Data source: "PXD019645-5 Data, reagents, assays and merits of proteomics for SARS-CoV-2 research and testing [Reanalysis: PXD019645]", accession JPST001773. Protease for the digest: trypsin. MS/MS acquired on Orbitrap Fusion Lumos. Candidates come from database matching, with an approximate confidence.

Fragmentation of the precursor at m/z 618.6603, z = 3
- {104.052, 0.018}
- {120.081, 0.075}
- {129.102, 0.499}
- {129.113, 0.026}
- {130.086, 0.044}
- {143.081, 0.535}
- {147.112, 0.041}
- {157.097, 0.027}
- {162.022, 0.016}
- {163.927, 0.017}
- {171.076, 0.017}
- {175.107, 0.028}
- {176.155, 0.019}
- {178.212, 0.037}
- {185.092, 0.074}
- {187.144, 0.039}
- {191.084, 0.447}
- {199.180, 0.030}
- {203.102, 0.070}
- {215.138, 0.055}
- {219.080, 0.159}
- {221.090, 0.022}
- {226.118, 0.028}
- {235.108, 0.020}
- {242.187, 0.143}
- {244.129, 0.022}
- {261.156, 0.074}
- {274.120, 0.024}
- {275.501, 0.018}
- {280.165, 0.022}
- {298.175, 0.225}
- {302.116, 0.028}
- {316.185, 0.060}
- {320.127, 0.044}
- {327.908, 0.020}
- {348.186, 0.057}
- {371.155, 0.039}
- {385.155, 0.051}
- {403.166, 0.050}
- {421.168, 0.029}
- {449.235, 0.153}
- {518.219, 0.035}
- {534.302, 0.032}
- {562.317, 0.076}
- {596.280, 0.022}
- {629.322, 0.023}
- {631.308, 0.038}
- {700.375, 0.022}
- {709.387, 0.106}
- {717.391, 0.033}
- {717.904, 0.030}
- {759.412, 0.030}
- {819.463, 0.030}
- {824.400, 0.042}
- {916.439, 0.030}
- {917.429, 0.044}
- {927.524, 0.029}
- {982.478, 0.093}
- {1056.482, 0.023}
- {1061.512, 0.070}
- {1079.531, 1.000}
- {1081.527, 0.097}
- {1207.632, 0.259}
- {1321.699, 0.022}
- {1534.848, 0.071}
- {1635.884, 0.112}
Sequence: SMTTILKPSADFLTSNK (0.99)
Modified residues: none
Formula: C81H136N20O27S
Calculated monoisotopic mass: 1852.9605 Da
Precursor mass error: -0.7 ppm
Share of listed intensity explained: 78%
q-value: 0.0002
Observed mass: 1852.959 Da
Peak assignments: 104.052 -> imm(M); 120.081 -> imm(F); 129.102 -> y(1)-18; 130.086 -> y(1)-17; 147.112 -> y(1); 157.097 -> internal PS-28; 175.107 -> internal TT-28; 185.092 -> internal PS; 187.144 -> internal TI-28; 191.084 -> a(2); 203.102 -> internal TT; 215.138 -> internal TI; 219.080 -> b(2); 242.187 -> internal LK; 244.129 -> y(2)-17; 261.156 -> y(2); 298.175 -> internal TTI-18; 302.116 -> b(3)-18; 316.185 -> internal TTI; 320.127 -> b(3); 348.186 -> y(3); 371.155 -> internal PSAD; 403.166 -> b(4)-18; 421.168 -> b(4); 449.235 -> y(4); 518.219 -> internal PSADF; 562.317 -> y(5); 629.322 -> b(6)-18; 631.308 -> internal PSADFL; 709.387 -> y(6); 717.391 -> y(13)^2; 759.412 -> y(14)-17^2; 824.400 -> y(7); 982.478 -> y(9); 1061.512 -> y(10)-18; 1079.531 -> y(10); 1207.632 -> y(11); 1534.848 -> y(14); 1635.884 -> y(15)